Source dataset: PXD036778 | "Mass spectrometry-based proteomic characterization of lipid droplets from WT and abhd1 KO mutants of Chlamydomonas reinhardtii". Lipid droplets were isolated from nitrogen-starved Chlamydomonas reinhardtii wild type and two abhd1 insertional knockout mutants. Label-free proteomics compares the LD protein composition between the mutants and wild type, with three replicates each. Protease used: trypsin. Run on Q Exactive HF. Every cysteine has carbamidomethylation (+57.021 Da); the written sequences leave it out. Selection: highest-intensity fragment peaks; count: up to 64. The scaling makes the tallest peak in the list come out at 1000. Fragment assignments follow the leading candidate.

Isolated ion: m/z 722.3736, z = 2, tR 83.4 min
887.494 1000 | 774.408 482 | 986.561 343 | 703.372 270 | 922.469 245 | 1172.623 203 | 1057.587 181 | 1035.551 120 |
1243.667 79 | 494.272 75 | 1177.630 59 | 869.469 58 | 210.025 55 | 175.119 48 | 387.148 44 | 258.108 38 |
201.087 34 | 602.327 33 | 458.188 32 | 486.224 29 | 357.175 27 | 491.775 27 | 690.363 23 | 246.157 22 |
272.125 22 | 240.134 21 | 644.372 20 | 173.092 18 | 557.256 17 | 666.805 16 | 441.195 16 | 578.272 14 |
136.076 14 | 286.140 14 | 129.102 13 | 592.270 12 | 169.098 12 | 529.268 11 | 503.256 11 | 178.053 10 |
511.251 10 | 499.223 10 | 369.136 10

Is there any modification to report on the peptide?
No, none to report.

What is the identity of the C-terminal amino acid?
It is arginine (R).

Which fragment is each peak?
- a2, 173.092
- y1, 175.119
- b2, 201.087
- y2, 246.157
- internal QE, 258.108
- b3, 272.125
- internal DAV, 286.140
- internal VQE, 357.175
- b4-H2O, 369.136
- b4, 387.148
- b5, 458.188
- y4, 503.256
- b6, 557.256
- y5, 602.327
- y6, 703.372
- y7, 774.408
- y8, 887.494
- y9, 986.561
- y11, 1172.623
- y12, 1243.667

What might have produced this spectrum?
AEADAVLATVQEAR, very high, 99%

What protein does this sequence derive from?
Uncharacterized protein (CHLRE_09g390282v5, A0A2K3DE33), residues 65 to 78.

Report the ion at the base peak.
What appears at m/z 887.494 is y8, namely the last 8 residues (LATVQEAR), charge 1+.

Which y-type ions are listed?
y1, y2, y4, y5, y6, y7, y8, y9, y11 and y12.